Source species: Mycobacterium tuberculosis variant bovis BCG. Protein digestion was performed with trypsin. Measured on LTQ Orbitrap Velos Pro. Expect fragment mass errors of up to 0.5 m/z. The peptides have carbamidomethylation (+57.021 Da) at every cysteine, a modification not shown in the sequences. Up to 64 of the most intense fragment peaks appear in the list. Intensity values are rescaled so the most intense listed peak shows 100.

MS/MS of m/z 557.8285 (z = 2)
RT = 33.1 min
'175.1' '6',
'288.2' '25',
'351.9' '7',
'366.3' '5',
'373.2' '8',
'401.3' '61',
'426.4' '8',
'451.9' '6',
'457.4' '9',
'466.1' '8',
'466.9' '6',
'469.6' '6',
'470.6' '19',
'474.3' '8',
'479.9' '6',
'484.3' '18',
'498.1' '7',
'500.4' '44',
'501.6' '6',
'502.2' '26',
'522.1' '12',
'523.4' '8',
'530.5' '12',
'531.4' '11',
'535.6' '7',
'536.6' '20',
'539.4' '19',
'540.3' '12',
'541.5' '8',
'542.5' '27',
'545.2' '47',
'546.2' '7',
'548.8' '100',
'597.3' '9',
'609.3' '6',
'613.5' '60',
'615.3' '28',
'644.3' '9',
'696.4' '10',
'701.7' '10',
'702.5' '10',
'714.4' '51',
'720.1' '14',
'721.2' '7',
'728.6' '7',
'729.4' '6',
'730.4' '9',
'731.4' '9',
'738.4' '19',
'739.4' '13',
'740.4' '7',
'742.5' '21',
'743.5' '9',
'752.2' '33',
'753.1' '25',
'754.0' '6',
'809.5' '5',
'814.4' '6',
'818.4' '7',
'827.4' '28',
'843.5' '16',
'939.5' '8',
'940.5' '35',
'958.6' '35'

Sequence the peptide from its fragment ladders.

The precursor appears at m/z 557.8285 with charge 2+; its neutral mass is 1113.642 Da.

y series, reading in from the C-terminus, initial value water plus a proton (19.018):
y1 175.1: +156.1 = R
y2 288.2: +113.1 = L/I
y3 401.3: +113.1 = L/I
y4 500.4: +99.1 = V
y5 613.5: +113.1 = L/I
y6 742.5: +129.0 = E
y7 843.5: +101.0 = T
y8 958.6: +115.1 = D
Mass difference, last y ion to MH+: 156.0 = maybe R, or G + V; order not shown

b series read N-terminus first; origin at a proton (1.007):
b(n) 373.2: +372.2 = a gap consistent with W + W
b(n) 502.2: +129.0 = E
b(n) 615.3: +113.1 = L/I
b(n) 714.4: +99.1 = V
b(n) 827.4: +113.0 = L/I
b(n) 940.5: +113.1 = L/I
From the last b ion to the whole peptide (MH+, less water): 156.1 = R

Sequence with mass gaps: <156.0>DTELVLLR. Leu and Ile weigh the same, so both are written L.

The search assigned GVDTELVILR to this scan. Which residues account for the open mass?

GV accounts for the 156.0 gap (calc. 156.090).
The peptide's calculated mass is 1113.639 Da.

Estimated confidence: 99%
Peaks accounted for:
175.1 y1
288.2 y2
401.3 y3
500.4 y4
613.5 y5
742.5 y6
843.5 y7
958.6 y8
479.9 y8++
373.2 b4
502.2 b5
615.3 b6
714.4 b7
827.4 b8
940.5 b9
484.3 b5-H2O
597.3 b6-H2O
696.4 b7-H2O
809.5 b8-H2O
474.3 a5
548.8 parent-H2O++
501.6 y4 M+1
743.5 y6 M+1